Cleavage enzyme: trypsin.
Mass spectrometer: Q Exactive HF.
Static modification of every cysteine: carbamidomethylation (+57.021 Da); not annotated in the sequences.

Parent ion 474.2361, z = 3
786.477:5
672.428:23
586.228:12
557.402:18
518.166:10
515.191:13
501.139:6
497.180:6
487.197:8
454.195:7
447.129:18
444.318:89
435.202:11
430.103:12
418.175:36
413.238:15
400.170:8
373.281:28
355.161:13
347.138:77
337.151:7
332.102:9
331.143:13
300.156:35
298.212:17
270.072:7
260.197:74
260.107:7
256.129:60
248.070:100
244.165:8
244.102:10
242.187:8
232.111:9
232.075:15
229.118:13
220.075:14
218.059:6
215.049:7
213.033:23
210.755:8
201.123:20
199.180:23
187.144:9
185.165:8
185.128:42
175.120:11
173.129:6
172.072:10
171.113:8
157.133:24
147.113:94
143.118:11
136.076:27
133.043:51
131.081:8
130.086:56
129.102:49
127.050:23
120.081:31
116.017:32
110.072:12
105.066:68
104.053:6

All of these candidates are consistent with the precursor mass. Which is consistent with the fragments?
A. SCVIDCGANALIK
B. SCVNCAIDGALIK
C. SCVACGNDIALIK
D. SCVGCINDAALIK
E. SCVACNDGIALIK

SCVACGNDIALIK, candidate C.

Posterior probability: 99%
Peak annotations: 248.070 [b2], 147.113 [y1], 444.318 [y4], 347.138 [b3], 260.197 [y2], 130.086 [y1-NH3], 133.043 [imm C(cam)], 129.102 [y1-H2O], 185.128 [int IA], 418.175 [b4], 300.156 [int DIA], 373.281 [y3], 157.133 [int IA-CO], 672.428 [y6], 201.123 [int DI-CO], 557.402 [y5], 447.129 [int CGND], 298.212 [int IAL], 413.238 [int DIAL], 232.075 [int AC], 220.075 [a2], 229.118 [int DI], 331.143 [int CVA], 143.118 [int VA-CO], 172.072 [int GN], 332.102 [int CGN], 187.144 [y3^2], 232.111 [int CV-CO], 242.187 [y2-H2O], 171.113 [int VA], 260.107 [int CV], 218.059 [int CG], 786.477 [y7]